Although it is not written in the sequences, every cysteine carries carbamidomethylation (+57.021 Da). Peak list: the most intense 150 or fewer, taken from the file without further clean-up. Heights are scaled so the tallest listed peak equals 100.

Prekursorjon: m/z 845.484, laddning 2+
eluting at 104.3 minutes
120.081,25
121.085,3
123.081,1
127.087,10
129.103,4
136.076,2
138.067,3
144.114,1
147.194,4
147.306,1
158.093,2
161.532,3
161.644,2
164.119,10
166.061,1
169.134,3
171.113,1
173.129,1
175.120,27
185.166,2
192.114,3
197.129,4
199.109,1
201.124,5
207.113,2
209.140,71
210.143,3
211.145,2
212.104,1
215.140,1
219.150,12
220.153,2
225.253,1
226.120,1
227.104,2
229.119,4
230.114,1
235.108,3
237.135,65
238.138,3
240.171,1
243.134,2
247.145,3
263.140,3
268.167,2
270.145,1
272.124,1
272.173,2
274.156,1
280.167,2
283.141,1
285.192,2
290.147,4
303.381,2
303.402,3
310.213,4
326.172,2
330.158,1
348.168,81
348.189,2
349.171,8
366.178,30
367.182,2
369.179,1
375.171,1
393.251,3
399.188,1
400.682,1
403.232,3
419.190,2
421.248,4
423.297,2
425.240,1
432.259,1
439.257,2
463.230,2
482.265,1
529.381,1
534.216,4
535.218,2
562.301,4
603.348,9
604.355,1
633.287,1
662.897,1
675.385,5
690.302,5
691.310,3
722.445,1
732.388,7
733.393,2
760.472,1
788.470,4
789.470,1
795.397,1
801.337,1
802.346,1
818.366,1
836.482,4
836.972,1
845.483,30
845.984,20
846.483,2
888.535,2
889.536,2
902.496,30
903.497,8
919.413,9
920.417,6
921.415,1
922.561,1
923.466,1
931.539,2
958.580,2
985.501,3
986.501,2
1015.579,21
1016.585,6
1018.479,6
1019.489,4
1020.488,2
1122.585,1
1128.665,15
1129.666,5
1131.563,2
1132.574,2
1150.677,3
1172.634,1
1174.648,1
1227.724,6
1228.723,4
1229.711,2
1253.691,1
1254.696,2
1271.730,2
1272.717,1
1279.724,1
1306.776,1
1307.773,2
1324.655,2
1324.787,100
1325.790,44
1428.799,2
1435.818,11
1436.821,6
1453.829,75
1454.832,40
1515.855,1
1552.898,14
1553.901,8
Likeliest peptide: HVEPVLLGIESIIDR
Estimated confidence: 99%
Calculated monoisotopic mass: 1688.9461 Da; Matched intensity: 78%; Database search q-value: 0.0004; Protein: 2-phosphoglycerate kinase (pgk2, Q6LXC1); Location: 177-191; Organism: Methanococcus maripaludis; Observed mass: 1688.953 Da; Residues the ladder does not order: G8-I9
Ion assignments:
y12 1324.787
b3-H2O 348.168
y13 1453.829
a2 209.140
b2 237.135
y12 isotope 1325.790
y13 isotope 1454.832
prec^2+ 845.483
b3 366.178
y8 902.496
y1 175.120
y9 1015.579
prec^2+ isotope 845.984
y10 1128.665
y14 1552.898
y13-H2O 1435.818
y5 603.348
y8 isotope 903.497
y14 isotope 1553.901
b3-H2O isotope 349.171
y6 732.388
y11 1227.724
y9 isotope 1016.585
y13-H2O isotope 1436.821
b6 675.385
y10 isotope 1129.666
internal-SI 201.124
internal-PVL 310.213
prec-H2O^2+ 836.482
y11 isotope 1228.723
y2 290.147
b7 788.470
b5 562.301
internal-VE 229.119
internal-PV 197.129
a2 isotope 210.143
internal-PV-CO 169.134
b2 isotope 238.138
y3 403.232
y1-NH3 158.093
b3 isotope 367.182
internal-VEP 326.172
internal-EPVL 439.257
prec^2+ 2nd isotope 846.483
y6 isotope 733.393
internal-IE 243.134
b9 958.580
y12-H2O isotope 1307.773
b4 463.230
internal-EP 227.104
internal-PVLL 423.297
internal-IE-CO 215.140
prec-NH3^2+ 836.972
internal-EP-CO 199.109
b7 isotope 789.470
internal-SI-CO 173.129
y12-H2O 1306.776
internal-LG 171.113
b14 1515.855
y12^2+ 662.897
y5 isotope 604.355
a7 760.472
internal-VEPV 425.240
b11 1174.648

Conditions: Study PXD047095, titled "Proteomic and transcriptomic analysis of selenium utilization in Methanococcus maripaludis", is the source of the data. Organism: Methanococcus maripaludis. Recorded for this sample: strain: JJ (DSM 2067); genome: CP026606; material: cells; medium: McSe medium. The sample was digested using trypsin. How were the spectra acquired? On Q Exactive, using HCD.